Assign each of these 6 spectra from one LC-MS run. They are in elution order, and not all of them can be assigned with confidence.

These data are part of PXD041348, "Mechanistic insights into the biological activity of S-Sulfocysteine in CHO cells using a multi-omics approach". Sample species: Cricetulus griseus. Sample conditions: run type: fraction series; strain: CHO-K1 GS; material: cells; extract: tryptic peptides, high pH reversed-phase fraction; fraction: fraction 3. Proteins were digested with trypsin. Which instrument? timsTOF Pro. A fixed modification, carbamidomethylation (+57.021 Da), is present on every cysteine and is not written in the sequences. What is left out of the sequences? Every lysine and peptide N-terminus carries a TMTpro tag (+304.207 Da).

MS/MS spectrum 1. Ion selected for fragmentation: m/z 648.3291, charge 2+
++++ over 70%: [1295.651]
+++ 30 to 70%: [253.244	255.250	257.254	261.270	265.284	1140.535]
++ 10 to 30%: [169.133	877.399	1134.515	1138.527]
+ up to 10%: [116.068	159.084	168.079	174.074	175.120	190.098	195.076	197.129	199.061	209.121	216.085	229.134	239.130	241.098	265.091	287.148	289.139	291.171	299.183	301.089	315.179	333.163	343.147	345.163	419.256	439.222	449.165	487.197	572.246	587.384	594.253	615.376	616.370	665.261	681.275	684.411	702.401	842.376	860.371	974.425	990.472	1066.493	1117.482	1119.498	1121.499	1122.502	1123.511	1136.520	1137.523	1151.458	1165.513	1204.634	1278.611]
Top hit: NPVSQCMR
Est. probability: 0.90
Peaks accounted for:
* 1295.651 = parent
* 877.399 = y7
* 419.256 = b1
* 175.120 = y1
* 860.371 = y7-17
* 615.376 = b3
* 702.401 = b4
* 449.165 = y3-17
* 681.275 = y5
* 684.411 = b4-18
* 594.253 = y4
* 587.384 = a3

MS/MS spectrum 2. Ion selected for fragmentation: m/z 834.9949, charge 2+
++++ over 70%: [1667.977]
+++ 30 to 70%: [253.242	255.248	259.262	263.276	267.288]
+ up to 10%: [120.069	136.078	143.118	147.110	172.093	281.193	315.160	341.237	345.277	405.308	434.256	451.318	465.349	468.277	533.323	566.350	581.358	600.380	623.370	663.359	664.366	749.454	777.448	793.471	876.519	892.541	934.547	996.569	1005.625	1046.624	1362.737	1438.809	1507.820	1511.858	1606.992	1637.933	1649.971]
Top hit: EVMIVGIGDK
Est. probability: 0.90
Peaks accounted for:
* 777.448 = b4
* 793.471 = y5
* 876.519 = b5
* 892.541 = y6
* 664.366 = b3
* 623.370 = y3
* 451.318 = y1
* 1005.625 = y7
* 434.256 = b1
* 533.323 = b2
* 1046.624 = b7
* 566.350 = y2
* 749.454 = a4

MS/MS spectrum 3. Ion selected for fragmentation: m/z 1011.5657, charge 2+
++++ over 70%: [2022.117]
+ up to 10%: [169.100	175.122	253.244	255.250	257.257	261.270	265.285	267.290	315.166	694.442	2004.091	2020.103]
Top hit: LYIGNLSPAVTADDLR
Est. probability: 0.60
Peaks accounted for:
* 2022.117 = parent
* 175.122 = y1
* 694.442 = b3

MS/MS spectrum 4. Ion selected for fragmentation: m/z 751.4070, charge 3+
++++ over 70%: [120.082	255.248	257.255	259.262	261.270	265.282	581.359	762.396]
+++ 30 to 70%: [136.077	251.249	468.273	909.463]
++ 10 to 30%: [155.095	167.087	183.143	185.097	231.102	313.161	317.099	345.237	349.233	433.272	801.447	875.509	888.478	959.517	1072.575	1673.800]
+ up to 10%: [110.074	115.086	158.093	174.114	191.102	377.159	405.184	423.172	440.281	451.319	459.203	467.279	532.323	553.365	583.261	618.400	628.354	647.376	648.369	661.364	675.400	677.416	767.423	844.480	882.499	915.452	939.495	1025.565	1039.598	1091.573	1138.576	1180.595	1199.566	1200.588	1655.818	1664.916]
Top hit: QVDDFLASIASPSTEVLR
Est. probability: 0.90
Peaks accounted for:
* 120.082 = imm. F
* 762.396 = b4
* 909.463 = b5
* 959.517 = y9
* 801.447 = y7
* 888.478 = y8
* 433.272 = b1
* 158.093 = y1-17

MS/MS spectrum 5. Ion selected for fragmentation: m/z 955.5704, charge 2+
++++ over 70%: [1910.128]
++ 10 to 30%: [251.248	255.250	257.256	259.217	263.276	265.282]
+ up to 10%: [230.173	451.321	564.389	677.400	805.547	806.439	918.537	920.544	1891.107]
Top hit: CVLELADQILK
Est. probability: 0.90
Peaks accounted for:
* 1910.128 = parent
* 806.439 = b4
* 805.547 = y4
* 451.321 = y1
* 677.400 = b3

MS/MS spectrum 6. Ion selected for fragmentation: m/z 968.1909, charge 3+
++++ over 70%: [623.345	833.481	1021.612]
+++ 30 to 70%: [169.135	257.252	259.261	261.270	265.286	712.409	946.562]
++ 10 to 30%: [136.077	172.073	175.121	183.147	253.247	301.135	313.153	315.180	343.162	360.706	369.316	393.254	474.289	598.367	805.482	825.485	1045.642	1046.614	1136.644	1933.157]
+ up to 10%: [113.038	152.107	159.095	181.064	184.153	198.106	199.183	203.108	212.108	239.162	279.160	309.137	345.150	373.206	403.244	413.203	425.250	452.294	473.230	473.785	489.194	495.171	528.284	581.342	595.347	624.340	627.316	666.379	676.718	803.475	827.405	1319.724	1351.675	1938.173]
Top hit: FGNPLLVQDVESYDPVLNPVLNR
Est. probability: 0.90
Peaks accounted for:
* 623.345 = b3
* 833.481 = b5
* 1021.612 = y9
* 946.562 = b6
* 712.409 = y6
* 136.077 = imm. Y
* 598.367 = y5
* 1045.642 = b7
* 1136.644 = y10
* 825.485 = y7
* 172.073 = internal GN
* 175.121 = y1
* 805.482 = a5
* 343.162 = internal VQD
* 581.342 = y5-17
* 495.171 = internal ESYD
* 666.379 = internal PLLVQD
* 595.347 = a3